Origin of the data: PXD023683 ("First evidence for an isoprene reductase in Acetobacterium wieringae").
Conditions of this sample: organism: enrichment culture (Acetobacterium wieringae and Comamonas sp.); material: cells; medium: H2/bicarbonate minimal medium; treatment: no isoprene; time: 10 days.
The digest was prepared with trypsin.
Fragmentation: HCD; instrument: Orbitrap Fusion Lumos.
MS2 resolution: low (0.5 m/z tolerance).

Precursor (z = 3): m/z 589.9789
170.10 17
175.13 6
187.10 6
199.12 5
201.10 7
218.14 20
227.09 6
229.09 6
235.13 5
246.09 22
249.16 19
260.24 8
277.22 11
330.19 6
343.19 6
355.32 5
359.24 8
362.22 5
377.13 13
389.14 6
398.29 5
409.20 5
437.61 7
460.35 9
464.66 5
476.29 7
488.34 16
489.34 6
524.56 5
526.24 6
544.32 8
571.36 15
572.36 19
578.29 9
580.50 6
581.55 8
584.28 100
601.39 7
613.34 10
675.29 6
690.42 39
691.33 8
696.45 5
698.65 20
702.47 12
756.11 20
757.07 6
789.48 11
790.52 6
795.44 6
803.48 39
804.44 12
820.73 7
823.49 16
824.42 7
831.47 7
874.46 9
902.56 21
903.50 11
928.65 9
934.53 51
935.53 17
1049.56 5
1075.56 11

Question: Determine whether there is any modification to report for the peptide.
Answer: The answer is no.

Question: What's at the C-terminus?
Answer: Residue: arginine (R).

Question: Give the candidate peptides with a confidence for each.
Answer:
* QEDTRPLPETIEAIR [0.99]

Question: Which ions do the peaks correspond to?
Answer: 175.13 is y1, 359.24 is y3, 488.34 is y4, 601.39 is y5, 702.47 is y6, 831.47 is y7, 928.65 is y8, 464.66 is y8(2+), 698.65 is y12(2+), 756.11 is y13(2+), 820.73 is y14(2+), 613.34 is b5-NH3, 489.34 is y4 13C

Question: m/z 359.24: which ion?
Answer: m/z 359.24: y3, the last 3 residues (AIR), charge 1+.

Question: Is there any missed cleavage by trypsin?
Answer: There are none.

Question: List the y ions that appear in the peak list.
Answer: y1, y3, y4, y5, y6, y7, y8, y12, y13 and y14.